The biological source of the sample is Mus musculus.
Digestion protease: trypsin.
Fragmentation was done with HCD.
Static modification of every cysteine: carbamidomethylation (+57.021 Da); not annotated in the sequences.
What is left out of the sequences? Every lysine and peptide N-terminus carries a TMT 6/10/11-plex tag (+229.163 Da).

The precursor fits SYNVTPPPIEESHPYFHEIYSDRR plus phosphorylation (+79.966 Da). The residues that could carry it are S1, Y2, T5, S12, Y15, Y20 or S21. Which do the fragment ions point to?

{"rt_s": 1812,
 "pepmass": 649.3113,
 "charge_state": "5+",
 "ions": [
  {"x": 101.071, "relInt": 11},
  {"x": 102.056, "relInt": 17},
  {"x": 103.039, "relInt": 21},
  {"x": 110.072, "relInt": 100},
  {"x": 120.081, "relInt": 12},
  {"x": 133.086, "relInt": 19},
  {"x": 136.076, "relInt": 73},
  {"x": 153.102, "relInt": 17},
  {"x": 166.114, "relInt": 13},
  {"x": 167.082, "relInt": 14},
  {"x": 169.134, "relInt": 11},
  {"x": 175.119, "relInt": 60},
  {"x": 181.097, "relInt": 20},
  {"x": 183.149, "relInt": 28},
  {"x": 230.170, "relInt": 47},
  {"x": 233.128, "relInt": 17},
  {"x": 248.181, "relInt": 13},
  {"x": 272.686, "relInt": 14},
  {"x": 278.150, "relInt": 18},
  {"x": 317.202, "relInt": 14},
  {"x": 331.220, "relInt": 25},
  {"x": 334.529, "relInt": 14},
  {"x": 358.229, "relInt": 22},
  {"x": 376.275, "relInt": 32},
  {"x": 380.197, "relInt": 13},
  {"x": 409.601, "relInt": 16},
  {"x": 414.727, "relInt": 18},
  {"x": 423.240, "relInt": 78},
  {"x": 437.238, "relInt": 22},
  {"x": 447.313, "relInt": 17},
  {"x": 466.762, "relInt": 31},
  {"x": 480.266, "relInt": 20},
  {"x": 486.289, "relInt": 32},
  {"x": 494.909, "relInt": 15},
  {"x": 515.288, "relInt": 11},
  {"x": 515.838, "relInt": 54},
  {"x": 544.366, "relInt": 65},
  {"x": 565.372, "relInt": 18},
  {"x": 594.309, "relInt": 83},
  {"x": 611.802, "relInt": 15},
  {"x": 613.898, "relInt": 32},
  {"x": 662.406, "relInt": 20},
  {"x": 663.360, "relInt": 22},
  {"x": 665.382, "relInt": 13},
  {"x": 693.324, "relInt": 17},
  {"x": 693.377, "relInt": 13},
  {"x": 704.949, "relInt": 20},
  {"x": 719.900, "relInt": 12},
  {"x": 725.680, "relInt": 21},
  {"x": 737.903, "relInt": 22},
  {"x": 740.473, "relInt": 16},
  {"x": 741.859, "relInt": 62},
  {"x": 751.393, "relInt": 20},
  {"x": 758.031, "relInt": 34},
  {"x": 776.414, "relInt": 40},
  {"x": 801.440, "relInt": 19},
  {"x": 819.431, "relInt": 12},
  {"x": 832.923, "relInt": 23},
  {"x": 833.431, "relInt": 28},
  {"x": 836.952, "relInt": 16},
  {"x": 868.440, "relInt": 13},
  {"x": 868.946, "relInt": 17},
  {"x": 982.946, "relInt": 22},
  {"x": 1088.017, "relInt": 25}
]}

Placement on T5 fits b2 at 480.266, b3 at 594.309 and b4 at 693.377; placement on Y2 does not. b1 at 317.202, b2 at 480.266 and b3 at 594.309: consistent with T5, not with S1. ion(s): y18^3+ at 758.031, y15^2+ at 982.946 and y17^2+ at 1088.017 | fits: T5 | does not fit: S12. The location is T5: SYNVT[Phospho]PPPIEESHPYFHEIYSDRR.

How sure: 0.99
Interpreted peaks: Imm-E (102.056), Imm-H (110.072), Imm-F (120.081), Imm-Y (136.076), y2^2+ (166.114), y1 (175.119), cleaved tag (230.170), b1 (317.202), y2 (331.220), internal PPIE (437.238), b2 (480.266), y11^3+ (494.909), b3 (594.309), y9^2+ (611.802), a4 (665.382), internal PIEESH (693.324), b4 (693.377), y17^3+ (725.680), y11^2+ (741.859), y18^3+ (758.031), b5-98 (776.414), y15^2+ (982.946), y17^2+ (1088.017)